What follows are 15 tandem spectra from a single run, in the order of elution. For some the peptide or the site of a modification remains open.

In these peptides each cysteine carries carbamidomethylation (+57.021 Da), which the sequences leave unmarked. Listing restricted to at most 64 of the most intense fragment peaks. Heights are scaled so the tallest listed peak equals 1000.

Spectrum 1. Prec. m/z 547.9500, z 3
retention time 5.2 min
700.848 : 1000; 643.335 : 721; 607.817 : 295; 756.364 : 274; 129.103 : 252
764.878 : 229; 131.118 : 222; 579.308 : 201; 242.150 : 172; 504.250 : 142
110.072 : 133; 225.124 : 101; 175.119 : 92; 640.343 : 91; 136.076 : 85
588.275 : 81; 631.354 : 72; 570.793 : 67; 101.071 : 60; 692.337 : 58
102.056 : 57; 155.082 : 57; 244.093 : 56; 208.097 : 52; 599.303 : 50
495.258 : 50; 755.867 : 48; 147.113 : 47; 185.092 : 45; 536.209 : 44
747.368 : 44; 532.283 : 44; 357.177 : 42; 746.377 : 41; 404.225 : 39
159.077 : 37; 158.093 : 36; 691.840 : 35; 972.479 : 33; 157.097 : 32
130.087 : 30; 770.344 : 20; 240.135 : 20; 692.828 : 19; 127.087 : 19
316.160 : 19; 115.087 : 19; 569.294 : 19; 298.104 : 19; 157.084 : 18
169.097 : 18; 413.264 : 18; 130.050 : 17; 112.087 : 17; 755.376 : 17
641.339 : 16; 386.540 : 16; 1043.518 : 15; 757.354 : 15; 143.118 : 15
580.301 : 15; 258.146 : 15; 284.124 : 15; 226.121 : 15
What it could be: {"IQDAGPASRDVQATGR": "99%"}
PTMs: none | Calculated mass: 1640.8230 Da | Source protein: Zinc finger CCCH-type antiviral protein 1 (ZC3HAV1, Q7Z2W4) | Residues: 462-477 | Observed mass: 1640.828 Da | Stretches of unproven order: P6-A7, S8-R9, A13-G15
Annotated peaks:
700.848: y14 2+
643.335: y13 2+
607.817: y12 2+
756.364: y15-NH3 2+
764.878: y15 2+
579.308: y11 2+
242.150: b2
225.124: b2-NH3
175.119: y1
631.354: y6
570.793: y11-NH3 2+
101.071: imm. Q
692.337: y14-NH3 2+
155.082: internal GP
244.093: internal QD
599.303: y12-NH3 2+
495.258: y9 2+
755.867: y15-H2O 2+
532.283: y5
357.177: b3
746.377: y7
404.225: y4
159.077: internal AS
158.093: y1-NH3
691.840: y14-H2O 2+
972.479: y9-NH3
127.087: internal GP-CO
316.160: y3-NH3
169.097: internal PA
112.087: imm. R-NH3
1043.518: y10-NH3
226.121: internal AGP

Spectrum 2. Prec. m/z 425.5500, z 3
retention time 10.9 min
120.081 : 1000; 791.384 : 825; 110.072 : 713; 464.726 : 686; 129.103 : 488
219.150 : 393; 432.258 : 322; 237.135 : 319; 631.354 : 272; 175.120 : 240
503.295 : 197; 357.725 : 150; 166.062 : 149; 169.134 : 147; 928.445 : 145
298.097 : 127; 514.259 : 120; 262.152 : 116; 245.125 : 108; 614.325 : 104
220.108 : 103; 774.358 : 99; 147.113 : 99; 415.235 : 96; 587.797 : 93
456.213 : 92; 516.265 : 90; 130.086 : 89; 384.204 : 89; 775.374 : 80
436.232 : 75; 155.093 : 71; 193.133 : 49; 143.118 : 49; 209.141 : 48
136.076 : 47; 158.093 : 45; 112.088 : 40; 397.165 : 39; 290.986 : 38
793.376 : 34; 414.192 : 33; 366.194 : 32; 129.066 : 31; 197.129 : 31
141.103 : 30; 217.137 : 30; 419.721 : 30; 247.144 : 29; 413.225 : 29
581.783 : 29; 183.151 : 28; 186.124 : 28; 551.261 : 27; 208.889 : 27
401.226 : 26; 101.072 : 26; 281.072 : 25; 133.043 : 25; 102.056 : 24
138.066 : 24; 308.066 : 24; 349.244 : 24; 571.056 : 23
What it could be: {"VFVHCQAGISR as its M+1 isotope": "90%"}
PTMs: only the fixed ones | Calculated mass: 1272.6397 Da | Source protein: Dual specificity protein phosphatase 1 (DUSP1, P28562) | Residues: 254-264 | Observed mass: 1273.628 Da (M+1 peak) | Stretches of unproven order: G8-I9
Annotated peaks:
120.081: imm. F
791.384: y7
110.072: imm. H
464.726: y8 2+
219.150: a2
432.258: y4
237.135: internal VH
631.354: y6
175.120: y1
503.295: y5
928.445: y8
298.097: internal HC
514.259: y9 2+
262.152: y2
245.125: y2-NH3
614.325: y6-NH3
774.358: y7-NH3
415.235: y4-NH3
587.797: y10 2+
456.213: y8-NH3 2+
384.204: internal FVH
209.141: internal VH-CO
158.093: y1-NH3
112.088: imm. R-NH3
397.165: internal VHC
129.066: internal AG
247.144: b2
101.072: imm. Q
133.043: imm. C(cam)

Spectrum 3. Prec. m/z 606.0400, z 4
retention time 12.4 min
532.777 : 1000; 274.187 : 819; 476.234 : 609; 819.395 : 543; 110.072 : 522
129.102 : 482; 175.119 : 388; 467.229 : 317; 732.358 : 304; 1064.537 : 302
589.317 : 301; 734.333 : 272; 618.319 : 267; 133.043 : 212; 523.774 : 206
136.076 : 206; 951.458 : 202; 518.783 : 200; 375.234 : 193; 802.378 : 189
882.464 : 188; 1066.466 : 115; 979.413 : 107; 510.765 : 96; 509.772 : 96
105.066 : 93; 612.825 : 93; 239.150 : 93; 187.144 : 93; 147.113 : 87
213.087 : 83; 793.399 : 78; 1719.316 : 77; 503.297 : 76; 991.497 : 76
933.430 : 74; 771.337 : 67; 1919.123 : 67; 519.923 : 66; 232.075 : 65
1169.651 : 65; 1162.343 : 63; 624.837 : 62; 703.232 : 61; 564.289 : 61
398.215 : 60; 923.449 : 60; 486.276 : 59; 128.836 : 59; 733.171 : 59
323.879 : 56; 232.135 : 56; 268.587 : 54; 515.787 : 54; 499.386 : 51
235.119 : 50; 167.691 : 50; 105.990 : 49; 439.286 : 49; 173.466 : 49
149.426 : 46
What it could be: {"[Carbamyl]-M[Oxidation]VRPNQDGTLIASCSNDQTVR": "90%"}
PTMs: carbamylation on the N-terminus and oxidation on M1 | Calculated mass: 2420.1173 Da | Source protein: Platelet-activating factor acetylhydrolase IB subunit beta (PAFAH1B1, P43034) | Residues: 239-259 | Observed mass: 2420.131 Da | Stretches of unproven order: M1-A12, S13-C14
Annotated peaks:
274.187: y2
819.395: y7
175.119: y1
732.358: y6
618.319: y5
133.043: imm. C(cam)
375.234: y3
1066.466: y9
503.297: y4

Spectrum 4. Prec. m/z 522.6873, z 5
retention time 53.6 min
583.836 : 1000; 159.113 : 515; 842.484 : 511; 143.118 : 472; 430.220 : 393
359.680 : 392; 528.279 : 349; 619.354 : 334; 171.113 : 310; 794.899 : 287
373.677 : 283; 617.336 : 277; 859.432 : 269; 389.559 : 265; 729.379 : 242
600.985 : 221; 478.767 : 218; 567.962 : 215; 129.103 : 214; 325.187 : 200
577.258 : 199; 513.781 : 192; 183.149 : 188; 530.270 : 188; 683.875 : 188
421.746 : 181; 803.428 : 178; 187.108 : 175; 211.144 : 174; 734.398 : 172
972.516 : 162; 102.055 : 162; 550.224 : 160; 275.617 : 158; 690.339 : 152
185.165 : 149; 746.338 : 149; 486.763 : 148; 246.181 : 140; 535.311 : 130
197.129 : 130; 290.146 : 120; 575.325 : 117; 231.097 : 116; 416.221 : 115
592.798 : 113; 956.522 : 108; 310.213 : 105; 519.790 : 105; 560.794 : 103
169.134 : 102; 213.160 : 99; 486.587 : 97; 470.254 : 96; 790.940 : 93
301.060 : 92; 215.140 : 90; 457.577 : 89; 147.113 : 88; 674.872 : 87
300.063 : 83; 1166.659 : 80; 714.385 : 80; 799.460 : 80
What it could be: {"[Carbamyl]-VAPEEHPILLTEAPLNPKANREK": "90%"}
PTMs: carbamylation on the N-terminus | Calculated mass: 2608.3973 Da | Observed mass: 2608.400 Da | Stretches of unproven order: V1-L9, P17-K18, A19-E22
Annotated peaks:
583.836: y10 2+
842.484: y7
619.354: y11 2+
617.336: y5
389.559: y10 3+
478.767: y8 2+
129.103: y1-H2O
325.187: internal PLN
683.875: y12 2+
421.746: y7 2+
734.398: y13 2+
102.055: imm. E
535.311: y9 2+
575.325: y10-NH3 2+
956.522: y8
470.254: y8-NH3 2+
790.940: y14 2+
147.113: y1
674.872: y12-H2O 2+
1166.659: y10

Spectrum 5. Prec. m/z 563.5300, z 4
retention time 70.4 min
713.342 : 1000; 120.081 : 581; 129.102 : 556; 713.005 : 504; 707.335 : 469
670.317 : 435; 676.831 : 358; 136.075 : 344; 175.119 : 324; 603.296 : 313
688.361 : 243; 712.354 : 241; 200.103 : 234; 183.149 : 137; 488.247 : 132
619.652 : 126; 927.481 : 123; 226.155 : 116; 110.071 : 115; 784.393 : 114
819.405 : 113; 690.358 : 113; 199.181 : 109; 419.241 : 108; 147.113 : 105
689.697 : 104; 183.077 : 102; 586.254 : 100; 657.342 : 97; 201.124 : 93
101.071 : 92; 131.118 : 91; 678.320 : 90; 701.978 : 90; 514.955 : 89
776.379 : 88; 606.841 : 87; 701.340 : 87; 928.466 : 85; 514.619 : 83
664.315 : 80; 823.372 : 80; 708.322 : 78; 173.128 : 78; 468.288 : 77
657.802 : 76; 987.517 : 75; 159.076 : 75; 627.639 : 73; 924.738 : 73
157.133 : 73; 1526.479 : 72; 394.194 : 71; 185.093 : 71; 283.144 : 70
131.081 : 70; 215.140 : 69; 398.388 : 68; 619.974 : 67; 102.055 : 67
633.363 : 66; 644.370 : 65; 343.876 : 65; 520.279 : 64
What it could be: {"IQERGDQAFTEREAAEIMR as its M+1 isotope": "90%"}
PTMs: none | Calculated mass: 2249.0859 Da | Source protein: MAP kinase-activated protein kinase 3 (MAPKAPK3, Q16644) | Residues: 130-148 | Observed mass: 2250.091 Da (M+1 peak) | Stretches of unproven order: E3-D6, T10-E11, A14-E16, I17-M18
Annotated peaks:
713.342: y18 3+ iso1
120.081: imm. F
713.005: y18 3+
707.335: b12-H2O 2+
670.317: y17 3+
676.831: y11 2+
175.119: y1
603.296: y10 2+
712.354: y12 2+
488.247: y8 2+
819.405: y7
690.358: y6
419.241: y3
101.071: imm. Q
776.379: y13 2+
102.055: imm. E

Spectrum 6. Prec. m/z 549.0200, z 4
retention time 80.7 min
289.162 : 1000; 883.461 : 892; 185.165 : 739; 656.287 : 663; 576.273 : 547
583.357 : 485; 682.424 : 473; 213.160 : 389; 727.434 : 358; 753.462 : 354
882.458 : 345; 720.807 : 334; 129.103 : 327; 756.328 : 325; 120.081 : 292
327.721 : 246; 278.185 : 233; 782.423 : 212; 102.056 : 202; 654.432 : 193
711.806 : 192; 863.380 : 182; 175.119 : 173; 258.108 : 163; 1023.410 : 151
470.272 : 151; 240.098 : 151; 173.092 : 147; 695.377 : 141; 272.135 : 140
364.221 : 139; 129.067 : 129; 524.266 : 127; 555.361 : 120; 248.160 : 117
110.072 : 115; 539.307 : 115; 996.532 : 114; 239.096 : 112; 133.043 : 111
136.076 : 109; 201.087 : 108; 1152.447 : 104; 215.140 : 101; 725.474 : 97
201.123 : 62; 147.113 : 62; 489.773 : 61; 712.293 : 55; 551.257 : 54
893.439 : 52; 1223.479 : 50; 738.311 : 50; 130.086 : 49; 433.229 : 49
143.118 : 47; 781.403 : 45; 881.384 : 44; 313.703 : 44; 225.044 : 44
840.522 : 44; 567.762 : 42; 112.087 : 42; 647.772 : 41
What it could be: {"ALRELVAECGGRVCAFDNR": "99%"}
PTMs: only the fixed ones | Calculated mass: 2192.0579 Da | Source protein: GTPase IMAP family member 1 (GIMAP1, Q8WWP7) | Residues: 173-191 | Observed mass: 2192.051 Da | Stretches of unproven order: A1-E4, G10-A15, F16-D17
Annotated peaks:
289.162: y2
185.165: internal LV-CO
656.287: y11 2+
576.273: y10 2+
583.357: b5
682.424: b6
213.160: internal LV
753.462: b7
720.807: y12 2+
756.328: y13 2+
120.081: imm. F
102.056: imm. E
654.432: a6
711.806: y12-H2O 2+
863.380: y7-H2O
175.119: y1
470.272: b4
173.092: internal AE-CO
272.135: y2-NH3
555.361: a5
133.043: imm. C(cam)
201.087: internal AE
712.293: y12-NH3 2+
551.257: y4
567.762: y10-NH3 2+
112.087: imm. R-NH3
647.772: y11-NH3 2+

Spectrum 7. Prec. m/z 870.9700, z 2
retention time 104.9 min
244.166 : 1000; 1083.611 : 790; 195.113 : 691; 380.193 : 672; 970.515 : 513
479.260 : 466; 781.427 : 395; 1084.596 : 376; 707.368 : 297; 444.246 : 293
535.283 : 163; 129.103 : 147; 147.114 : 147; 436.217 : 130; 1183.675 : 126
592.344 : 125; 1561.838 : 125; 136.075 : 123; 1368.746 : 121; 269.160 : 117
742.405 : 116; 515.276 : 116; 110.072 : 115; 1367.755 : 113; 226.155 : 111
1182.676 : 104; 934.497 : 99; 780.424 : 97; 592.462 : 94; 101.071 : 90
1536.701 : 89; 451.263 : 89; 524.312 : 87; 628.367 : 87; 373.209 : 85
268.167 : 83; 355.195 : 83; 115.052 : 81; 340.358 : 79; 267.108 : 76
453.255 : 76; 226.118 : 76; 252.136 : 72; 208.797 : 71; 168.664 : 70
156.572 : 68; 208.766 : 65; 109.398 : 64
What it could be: {"[Acetyl]-M[Oxidation]IAGQVLDINLAAEPK": "90%"}
PTMs: acetylation on the N-terminus and oxidation on M1 | Calculated mass: 1739.9128 Da | Source protein: Heterogeneous nuclear ribonucleoproteins C1/C2 (HNRNPC, P07910) | Residues: 74-89 | Observed mass: 1739.925 Da | Stretches of unproven order: M1-A3, G4-Q5, D8-I9
Annotated peaks:
244.166: y2
1083.611: y10
970.515: y9
444.246: y4
129.103: y1-H2O
147.114: y1
1183.675: y11 iso1
1368.746: y13 iso1
742.405: y7
515.276: y5
1367.755: y13
226.155: y2-H2O
1182.676: y11
101.071: imm. Q
628.367: y6
373.209: y3
355.195: y3-H2O

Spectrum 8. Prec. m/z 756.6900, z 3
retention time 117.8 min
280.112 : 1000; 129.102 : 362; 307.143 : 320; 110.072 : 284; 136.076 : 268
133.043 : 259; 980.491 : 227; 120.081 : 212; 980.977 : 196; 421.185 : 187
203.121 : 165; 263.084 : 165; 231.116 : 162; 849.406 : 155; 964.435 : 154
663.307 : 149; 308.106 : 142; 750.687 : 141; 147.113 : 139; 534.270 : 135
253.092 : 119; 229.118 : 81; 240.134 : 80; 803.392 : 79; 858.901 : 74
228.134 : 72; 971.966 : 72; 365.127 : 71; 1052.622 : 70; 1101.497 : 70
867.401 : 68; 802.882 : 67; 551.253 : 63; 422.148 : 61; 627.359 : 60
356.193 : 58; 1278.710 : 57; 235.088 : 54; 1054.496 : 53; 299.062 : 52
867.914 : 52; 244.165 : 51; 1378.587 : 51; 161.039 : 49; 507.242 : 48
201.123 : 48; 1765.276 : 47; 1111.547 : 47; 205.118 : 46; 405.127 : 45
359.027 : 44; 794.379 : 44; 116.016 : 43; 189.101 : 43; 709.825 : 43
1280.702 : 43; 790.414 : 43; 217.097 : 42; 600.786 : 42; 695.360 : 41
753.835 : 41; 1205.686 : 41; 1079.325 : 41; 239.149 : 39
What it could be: {"CFGGLQKVFEHDSVELNCK as its M+1 isotope": "85%"}
PTMs: only the fixed ones | Calculated mass: 2266.0511 Da | Source protein: S-formylglutathione hydrolase (ESD, P10768) | Residues: 11-29 | Observed mass: 2267.048 Da (M+1 peak) | Stretches of unproven order: C1-F2, L5-E10, S13-V14
Annotated peaks:
280.112: a2
129.102: y1-H2O
307.143: y2
110.072: imm. H
133.043: a1
980.491: y17 2+
120.081: imm. F
421.185: y3
849.406: y7
964.435: y8
663.307: y5
308.106: b2
750.687: precursor-NH3 3+
147.113: y1
534.270: y4
253.092: internal HD
229.118: internal VE
228.134: internal LN
971.966: b17-H2O 2+
365.127: b3
1101.497: y9
867.401: b15 2+
802.882: b14 2+
551.253: y9 2+
422.148: b4
356.193: internal GGLQ
201.123: internal VE-CO
709.825: b12 2+

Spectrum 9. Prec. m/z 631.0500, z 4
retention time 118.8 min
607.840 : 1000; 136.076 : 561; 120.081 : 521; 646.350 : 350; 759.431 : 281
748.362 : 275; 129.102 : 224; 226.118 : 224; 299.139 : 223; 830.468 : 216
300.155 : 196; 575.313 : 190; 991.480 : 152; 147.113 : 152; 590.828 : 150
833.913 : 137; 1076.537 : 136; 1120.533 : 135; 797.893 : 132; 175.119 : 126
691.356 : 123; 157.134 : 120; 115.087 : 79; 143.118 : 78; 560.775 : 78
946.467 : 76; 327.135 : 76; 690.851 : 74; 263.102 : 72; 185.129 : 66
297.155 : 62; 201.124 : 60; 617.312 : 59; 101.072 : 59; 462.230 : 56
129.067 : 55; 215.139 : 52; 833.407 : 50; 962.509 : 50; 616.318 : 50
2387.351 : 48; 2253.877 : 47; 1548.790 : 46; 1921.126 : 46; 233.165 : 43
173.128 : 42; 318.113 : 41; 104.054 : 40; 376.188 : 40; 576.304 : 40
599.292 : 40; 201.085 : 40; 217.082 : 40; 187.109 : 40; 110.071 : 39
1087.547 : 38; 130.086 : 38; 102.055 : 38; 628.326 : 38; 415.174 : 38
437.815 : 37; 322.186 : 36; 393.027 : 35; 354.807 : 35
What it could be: {"YYSSEPQAVDFLECAEEARKK as its M+1 isotope": "90%"}
PTMs: only the fixed ones | Calculated mass: 2519.1639 Da | Source protein: Plasminogen activator inhibitor 2 (SERPINB2, P05120) | Residues: 148-168 | Observed mass: 2520.171 Da (M+1 peak) | Stretches of unproven order: S3-Q7, C14-K20
Annotated peaks:
136.076: imm. Y
120.081: imm. F
748.362: y12 2+
129.102: y1-H2O
299.139: a2
991.480: y8
147.113: y1
833.913: y14 2+ iso1
1120.533: y9
797.893: y13 2+
691.356: y11 2+ iso1
560.775: y9 2+
327.135: b2
690.851: y11 2+
297.155: internal PQA
617.312: y10 2+
101.072: imm. Q
833.407: y14 2+
376.188: internal DFL
130.086: y1-NH3
102.055: imm. E

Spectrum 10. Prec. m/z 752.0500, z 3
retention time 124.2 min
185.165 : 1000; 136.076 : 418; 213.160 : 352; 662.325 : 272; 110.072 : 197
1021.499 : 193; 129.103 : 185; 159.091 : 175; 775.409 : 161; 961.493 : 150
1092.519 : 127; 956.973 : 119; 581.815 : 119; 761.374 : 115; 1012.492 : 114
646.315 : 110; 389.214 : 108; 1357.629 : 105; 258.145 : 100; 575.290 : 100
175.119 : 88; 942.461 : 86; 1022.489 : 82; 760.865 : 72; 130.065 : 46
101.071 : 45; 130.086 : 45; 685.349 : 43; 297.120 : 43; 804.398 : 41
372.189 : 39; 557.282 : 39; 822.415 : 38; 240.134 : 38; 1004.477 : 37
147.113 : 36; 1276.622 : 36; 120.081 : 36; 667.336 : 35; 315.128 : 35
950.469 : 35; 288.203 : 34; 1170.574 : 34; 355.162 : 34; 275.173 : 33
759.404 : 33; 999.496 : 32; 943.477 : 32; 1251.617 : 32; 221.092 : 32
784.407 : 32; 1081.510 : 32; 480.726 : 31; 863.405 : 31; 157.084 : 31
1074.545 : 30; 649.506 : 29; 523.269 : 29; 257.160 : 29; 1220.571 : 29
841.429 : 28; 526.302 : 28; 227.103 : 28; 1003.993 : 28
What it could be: {"LVEGQEKLHQMWLSWNQK": "99%"}
PTMs: none | Calculated mass: 2253.1365 Da | Source protein: Perilipin-3 (PLIN3, O60664) | Residues: 290-307 | Observed mass: 2253.128 Da | Stretches of unproven order: L1-V2, G4-K7
Annotated peaks:
185.165: a2
213.160: b2
662.325: y5
110.072: imm. H
1021.499: y16 2+
129.103: y1-H2O
159.091: imm. W
775.409: y6
961.493: y7
1092.519: y8
956.973: y15 2+
581.815: b10 2+
1012.492: y16-H2O 2+
389.214: y3
1357.629: y10
258.145: y2-NH3
575.290: y4
101.071: imm. Q
130.086: y1-NH3
297.120: internal EGQ-H2O
372.189: y3-NH3
557.282: y4-H2O
147.113: y1
1276.622: b11-NH3
315.128: internal EGQ
275.173: y2
943.477: y7-H2O
784.407: b7
257.160: y2-H2O
1220.571: y9

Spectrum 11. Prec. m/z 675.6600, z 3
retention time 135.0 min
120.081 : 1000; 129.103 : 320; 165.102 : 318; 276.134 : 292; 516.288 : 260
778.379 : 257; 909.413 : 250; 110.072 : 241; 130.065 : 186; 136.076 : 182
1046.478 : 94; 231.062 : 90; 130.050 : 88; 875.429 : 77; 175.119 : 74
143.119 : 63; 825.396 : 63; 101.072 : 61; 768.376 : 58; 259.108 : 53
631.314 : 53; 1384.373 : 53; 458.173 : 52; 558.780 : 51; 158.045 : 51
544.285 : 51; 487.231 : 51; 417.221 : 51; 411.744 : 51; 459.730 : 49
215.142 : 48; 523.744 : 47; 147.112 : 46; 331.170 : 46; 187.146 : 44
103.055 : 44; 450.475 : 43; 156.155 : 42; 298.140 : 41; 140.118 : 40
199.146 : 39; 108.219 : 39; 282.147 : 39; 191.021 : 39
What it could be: {"FQVDKVN[Deamidated]FHMFDVGGQR": "99%"}
PTMs: deamidation on N7 | Calculated mass: 2023.9574 Da | Observed mass: 2023.958 Da | Stretches of unproven order: F1-Q2, V3-D4, K5-F8, G14-Q16
Annotated peaks:
120.081: imm. F
276.134: b2
516.288: y5
778.379: y7
909.413: y8
110.072: imm. H
1046.478: y9
875.429: y15 2+
175.119: y1
101.072: imm. Q
768.376: y13 2+
259.108: b2-NH3
631.314: y6
558.780: b9 2+
417.221: y4
523.744: y9 2+

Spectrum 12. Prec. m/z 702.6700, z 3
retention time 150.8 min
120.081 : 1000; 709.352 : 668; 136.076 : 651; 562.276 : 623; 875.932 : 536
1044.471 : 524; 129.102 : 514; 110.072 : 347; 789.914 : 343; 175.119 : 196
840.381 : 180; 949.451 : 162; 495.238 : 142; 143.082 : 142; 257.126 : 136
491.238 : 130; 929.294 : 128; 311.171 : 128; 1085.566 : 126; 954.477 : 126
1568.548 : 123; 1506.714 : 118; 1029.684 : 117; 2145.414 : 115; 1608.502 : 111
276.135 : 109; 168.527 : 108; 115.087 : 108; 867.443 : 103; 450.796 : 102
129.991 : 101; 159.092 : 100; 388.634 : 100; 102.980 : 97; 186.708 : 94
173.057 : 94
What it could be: {"AANIPEHN[Deamidated]TIGFMFACVGR": "95%"}
PTMs: deamidation on N8 | Calculated mass: 2104.9823 Da | Source protein: F-box only protein 22 (FBXO22, Q8NEZ5) | Residues: 311-329 | Observed mass: 2104.988 Da | Stretches of unproven order: I4-T9, G11-F12, C16-G18
Annotated peaks:
120.081: imm. F
709.352: y6
562.276: y5
1044.471: y9
110.072: imm. H
175.119: y1
840.381: y7
949.451: b9
143.082: b2
257.126: b3
491.238: y4
115.087: a2

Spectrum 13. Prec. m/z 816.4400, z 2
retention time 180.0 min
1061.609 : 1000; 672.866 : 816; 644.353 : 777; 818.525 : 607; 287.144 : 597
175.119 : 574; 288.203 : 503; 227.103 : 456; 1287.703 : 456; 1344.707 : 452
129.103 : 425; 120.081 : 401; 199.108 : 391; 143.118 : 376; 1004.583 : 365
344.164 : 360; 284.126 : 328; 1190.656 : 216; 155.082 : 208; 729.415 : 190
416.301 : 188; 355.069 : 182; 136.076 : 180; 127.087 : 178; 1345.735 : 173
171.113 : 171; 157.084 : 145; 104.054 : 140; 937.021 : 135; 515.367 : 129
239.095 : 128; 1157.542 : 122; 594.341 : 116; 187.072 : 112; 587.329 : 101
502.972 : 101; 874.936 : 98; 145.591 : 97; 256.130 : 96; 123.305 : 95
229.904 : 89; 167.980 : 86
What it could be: {"[Carbamyl]-MLGPEGGEGFVVKLR": "90%"}
PTMs: carbamylation on the N-terminus | Calculated mass: 1630.8501 Da | Source protein: Heterogeneous nuclear ribonucleoprotein F (HNRNPF, P52597) | Residues: 2-16 | Observed mass: 1630.865 Da | Stretches of unproven order: G7-E8, G9-V11
Annotated peaks:
1061.609: y10
672.866: y13 2+
644.353: y12 2+
818.525: y7
175.119: y1
288.203: y2
227.103: internal PE
1287.703: y12
1344.707: y13
120.081: imm. F
199.108: internal PE-CO
143.118: internal LG-CO
1004.583: y9
284.126: internal GPE
1190.656: y11
155.082: internal GP
729.415: y14 2+
416.301: y3
127.087: internal GP-CO
171.113: internal LG
104.054: imm. M
515.367: y4
187.072: internal EG

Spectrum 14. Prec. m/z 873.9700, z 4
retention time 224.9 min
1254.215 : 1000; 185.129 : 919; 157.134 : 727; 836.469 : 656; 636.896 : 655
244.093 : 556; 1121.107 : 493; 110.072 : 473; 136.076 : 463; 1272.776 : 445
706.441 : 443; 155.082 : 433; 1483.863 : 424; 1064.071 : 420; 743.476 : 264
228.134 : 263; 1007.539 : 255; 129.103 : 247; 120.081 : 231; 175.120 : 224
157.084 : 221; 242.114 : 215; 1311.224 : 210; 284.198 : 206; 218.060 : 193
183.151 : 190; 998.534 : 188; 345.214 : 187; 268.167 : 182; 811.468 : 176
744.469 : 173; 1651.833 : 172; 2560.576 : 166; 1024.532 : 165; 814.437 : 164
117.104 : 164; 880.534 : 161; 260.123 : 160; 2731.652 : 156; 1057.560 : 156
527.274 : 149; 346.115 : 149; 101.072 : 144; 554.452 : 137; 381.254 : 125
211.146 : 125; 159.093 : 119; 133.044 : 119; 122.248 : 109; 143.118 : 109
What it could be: {"AIVQDQGCLPGLILFMDHPNPPVVHSALLALR as its M+1 isotope": "70%", "AIVQDQ[Deamidated]GCLPGLILFMDHPNPPVVHSALLALR": "15%"}
The extra dalton could be deamidation or an isotope peak.
Source protein: Armadillo repeat-containing protein 1 (ARMC1, Q9NVT9) | Residues: 33-64 | Observed mass: 3491.851 Da (M+1 peak)
Annotated peaks under the best match:
1254.215: y23 2+
185.129: b2
157.134: a2
836.469: y23 3+
636.896: y12 2+
244.093: internal QD
110.072: imm. H
1272.776: y12
155.082: internal PG
1483.863: y14
1064.071: y19 2+
743.476: y7
228.134: internal VQ
1007.539: y18 2+
120.081: imm. F
175.120: y1
284.198: b3
218.060: internal GC
998.534: y18-H2O 2+
268.167: internal LPG
880.534: y8
527.274: b5
346.115: internal QGC
101.072: imm. Q
133.044: imm. C(cam)

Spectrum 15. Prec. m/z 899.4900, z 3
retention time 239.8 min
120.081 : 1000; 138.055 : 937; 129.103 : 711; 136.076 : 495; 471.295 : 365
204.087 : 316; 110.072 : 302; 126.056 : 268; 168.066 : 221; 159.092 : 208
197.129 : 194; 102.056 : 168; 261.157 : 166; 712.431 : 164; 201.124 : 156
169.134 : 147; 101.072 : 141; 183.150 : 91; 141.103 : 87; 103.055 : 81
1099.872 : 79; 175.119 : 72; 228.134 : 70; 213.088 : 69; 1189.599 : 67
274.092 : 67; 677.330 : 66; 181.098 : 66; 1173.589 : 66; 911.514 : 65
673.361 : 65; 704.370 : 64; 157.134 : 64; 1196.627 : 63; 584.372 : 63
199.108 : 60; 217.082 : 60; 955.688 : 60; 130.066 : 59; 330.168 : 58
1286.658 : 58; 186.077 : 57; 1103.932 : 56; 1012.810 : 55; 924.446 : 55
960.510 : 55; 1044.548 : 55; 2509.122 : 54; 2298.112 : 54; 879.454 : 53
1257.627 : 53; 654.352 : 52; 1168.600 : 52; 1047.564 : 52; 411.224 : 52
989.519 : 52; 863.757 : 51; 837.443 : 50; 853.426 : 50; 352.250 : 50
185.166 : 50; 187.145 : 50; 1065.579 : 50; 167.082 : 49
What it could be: {"ESLVLPIYEGIPVLN[Deamidated]CWGALPLGGK": "70%", "ESLVLPIYEGIPVLNCWGALPLGGK as its M+1 isotope": "20%"}
The extra dalton could be deamidation or an isotope peak.
Source protein: Actin-related protein 10 (ACTR10, Q9NZ32) | Residues: 145-169 | Observed mass: 2695.448 Da
Annotated peaks under the best match:
129.103: y1-H2O
136.076: imm. Y
471.295: y5
159.092: imm. W
102.056: a1
261.157: y3
712.431: y8
228.134: internal LGG
1173.589: y11
673.361: internal PIYEGI
584.372: y6
217.082: b2
330.168: b3
1286.658: y12
1044.548: b9
411.224: b4-H2O

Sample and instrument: The analysed material came from Homo sapiens. Recorded for this sample: material: peripheral blood mononuclear cells; treatment: inflammatory stimulation plus dexamethasone; extract: cytoplasmic proteins. The protein sample was treated with trypsin for digestion. Fragmentation: HCD.